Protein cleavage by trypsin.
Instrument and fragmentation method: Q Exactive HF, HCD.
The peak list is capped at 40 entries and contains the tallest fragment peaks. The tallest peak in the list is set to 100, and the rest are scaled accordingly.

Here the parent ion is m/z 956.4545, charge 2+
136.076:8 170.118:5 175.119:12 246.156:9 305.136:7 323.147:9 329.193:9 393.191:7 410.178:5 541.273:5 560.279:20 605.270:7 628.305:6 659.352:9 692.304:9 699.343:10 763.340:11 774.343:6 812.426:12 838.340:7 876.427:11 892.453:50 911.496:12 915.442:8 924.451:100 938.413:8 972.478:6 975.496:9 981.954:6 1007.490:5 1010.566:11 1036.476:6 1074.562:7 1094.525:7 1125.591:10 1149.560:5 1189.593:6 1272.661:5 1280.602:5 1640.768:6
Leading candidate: KGEM(ox)NFDVVIASPDAM(ox)R (prob. 99%)
Mods: oxidation on M4 and oxidation on M16; Bond coverage: 9 of 16; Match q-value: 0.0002; Precursor neutral mass: 1910.894 Da
Labelled peaks:
* 175.119 = y1
* 329.193 = y3-CH4SO
* 393.191 = y3
* 541.273 = y5-CH4SO
* 605.270 = y5
* 628.305 = y6-CH4SO
* 692.304 = y6
* 699.343 = y7-CH4SO
* 763.340 = y7
* 774.343 = b7-CH4SO
* 812.426 = y8-CH4SO
* 838.340 = b7
* 876.427 = y8
* 911.496 = y9-CH4SO
* 924.451 = precursor-CH4SO²⁺
* 972.478 = b9-CH4SO
* 975.496 = y9
* 1010.566 = y10-CH4SO
* 1036.476 = b9
* 1074.562 = y10
* 1125.591 = y11-CH4SO
* 1149.560 = b10
* 1189.593 = y11
* 1272.661 = y12-CH4SO